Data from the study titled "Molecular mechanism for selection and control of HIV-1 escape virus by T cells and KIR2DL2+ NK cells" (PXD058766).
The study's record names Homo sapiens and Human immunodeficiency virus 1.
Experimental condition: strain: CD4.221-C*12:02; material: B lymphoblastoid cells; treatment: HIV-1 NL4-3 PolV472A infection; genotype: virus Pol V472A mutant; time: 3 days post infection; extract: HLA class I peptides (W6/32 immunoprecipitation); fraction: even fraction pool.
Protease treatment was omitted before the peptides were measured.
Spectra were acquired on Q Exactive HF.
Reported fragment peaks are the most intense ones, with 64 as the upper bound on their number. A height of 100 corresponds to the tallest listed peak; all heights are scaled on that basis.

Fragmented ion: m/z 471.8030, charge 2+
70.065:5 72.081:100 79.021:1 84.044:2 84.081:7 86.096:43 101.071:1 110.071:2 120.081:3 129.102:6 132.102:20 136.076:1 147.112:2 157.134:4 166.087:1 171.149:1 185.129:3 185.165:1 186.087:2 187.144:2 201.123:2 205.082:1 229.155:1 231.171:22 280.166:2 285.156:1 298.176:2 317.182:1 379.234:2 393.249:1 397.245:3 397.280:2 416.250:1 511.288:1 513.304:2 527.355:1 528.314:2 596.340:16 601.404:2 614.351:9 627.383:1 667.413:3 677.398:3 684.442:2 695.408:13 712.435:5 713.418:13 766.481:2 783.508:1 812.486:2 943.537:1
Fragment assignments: 132.10: y1; 231.17: y2; 416.25: y4; 185.13: b2; 527.36: b5; 712.44: b7; 812.49: y8-NH3; 397.25: b4-NH3; 695.41: b7-NH3; 157.13: a2; 684.44: a7; 186.09: internal GQ; 285.16: internal GQV; 72.08: imm(V); 84.04: imm(Q-NH3); 84.08: imm(K-NH3); 86.10: imm(L/I); 101.07: imm(Q)
Candidate: LAKTIGQVL 98%
Modifications: none; Formula: C43H79N11O12; Share of listed intensity explained: 71%; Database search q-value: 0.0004; Protein match: EKC/KEOPS complex subunit TP53RK (TP53RK, Q96S44); Position in protein: 142-150; Precursor neutral mass: 941.591 Da